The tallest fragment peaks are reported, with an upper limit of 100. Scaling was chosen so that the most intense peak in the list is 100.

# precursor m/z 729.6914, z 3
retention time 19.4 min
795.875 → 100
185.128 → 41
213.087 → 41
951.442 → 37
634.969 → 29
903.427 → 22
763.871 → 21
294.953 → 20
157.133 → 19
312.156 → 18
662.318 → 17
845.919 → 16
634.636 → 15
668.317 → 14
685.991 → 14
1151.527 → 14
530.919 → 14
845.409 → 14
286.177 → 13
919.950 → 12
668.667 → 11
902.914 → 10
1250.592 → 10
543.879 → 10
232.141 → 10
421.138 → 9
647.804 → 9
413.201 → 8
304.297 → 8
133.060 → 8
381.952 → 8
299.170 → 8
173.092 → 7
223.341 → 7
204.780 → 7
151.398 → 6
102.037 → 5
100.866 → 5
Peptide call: LATPDVPENVAM(+15.99)EDKVTEGR - high
Mods: oxidation on M12; Intensity explained: 66%; Cleavages seen: 8 of 19; Protein match: Replication timing regulatory factor 1 S homeolog (rif1.S, I6N3H5); Location: 1978-1997; Measured neutral mass: 2186.052 Da; Residues whose order the peaks leave open: L1-A2, P7-N9, A11-E18, G19-R20
Identified fragments: {"a2": 157.133, "AT internal": 173.092, "b2": 185.128, "PD internal": 213.087, "y2": 232.141, "b3": 286.177, "PDV internal": 312.156, "TPDV internal": 413.201, "y17³⁺": 634.636, "y17³⁺+i": 634.969, "y18³⁺": 668.317, "y14-CH4SO²⁺": 763.871, "y14²⁺": 795.875, "y15²⁺": 845.409, "y16²⁺": 902.914, "y17²⁺": 951.442, "y10": 1151.527, "y11": 1250.592}

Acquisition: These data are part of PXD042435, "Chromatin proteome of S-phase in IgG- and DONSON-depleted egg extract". Material from Xenopus laevis was analysed. Conditions of this sample: material: egg extract replicating chromatin; fraction: band 02. The proteins were cleaved with trypsin. Analysis was carried out on Orbitrap Fusion Lumos.